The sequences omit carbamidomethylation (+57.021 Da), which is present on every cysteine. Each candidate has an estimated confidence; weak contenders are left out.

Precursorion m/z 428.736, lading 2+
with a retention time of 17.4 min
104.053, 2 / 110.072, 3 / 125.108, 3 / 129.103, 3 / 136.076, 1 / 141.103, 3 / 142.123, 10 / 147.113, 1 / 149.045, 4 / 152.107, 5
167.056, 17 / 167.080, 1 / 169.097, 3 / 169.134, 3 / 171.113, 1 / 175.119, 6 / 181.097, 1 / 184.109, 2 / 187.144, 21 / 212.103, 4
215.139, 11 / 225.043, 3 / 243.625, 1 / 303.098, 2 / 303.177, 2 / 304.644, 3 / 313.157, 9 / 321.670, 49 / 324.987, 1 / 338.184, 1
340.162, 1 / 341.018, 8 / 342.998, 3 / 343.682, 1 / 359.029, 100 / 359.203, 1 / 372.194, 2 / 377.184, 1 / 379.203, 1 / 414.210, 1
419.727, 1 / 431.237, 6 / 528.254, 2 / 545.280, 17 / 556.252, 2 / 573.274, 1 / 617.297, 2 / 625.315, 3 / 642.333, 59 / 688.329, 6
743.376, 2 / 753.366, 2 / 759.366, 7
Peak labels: y1 = 175.119 | internal-PN-CO = 184.109 | a2 = 187.144 | internal-PN = 212.103 | b2 = 215.139 | y2 = 303.177 | y5-NH3^2 = 313.157 | y5^2 = 321.670 | internal-PNQ = 340.162 | y6^2 = 372.194 | y3-NH3 = 414.210 | precursor-H2O^2 = 419.727 | y3 = 431.237 | y4-NH3 = 528.254 | y4 = 545.280 | y5 = 642.333 | y6 = 743.376
Proposed peptide: LTPNQQR [0.99]
Intensity explained: 48%
Bonds covered: 6 of 6
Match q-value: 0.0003
Protein match: Neural cell adhesion molecule 1 (NCAM1, P13591)
Observed mass: 855.457 Da

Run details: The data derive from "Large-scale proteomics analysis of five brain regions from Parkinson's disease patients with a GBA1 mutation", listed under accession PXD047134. The biological material was derived from Homo sapiens. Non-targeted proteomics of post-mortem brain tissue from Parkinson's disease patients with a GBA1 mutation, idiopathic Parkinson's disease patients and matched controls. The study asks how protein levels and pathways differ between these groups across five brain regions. Recorded for this sample: material: brain tissue; clinical group: idiopathic Parkinson's disease. Protein cleavage by trypsin. How were the spectra acquired? On Q Exactive HF, using HCD.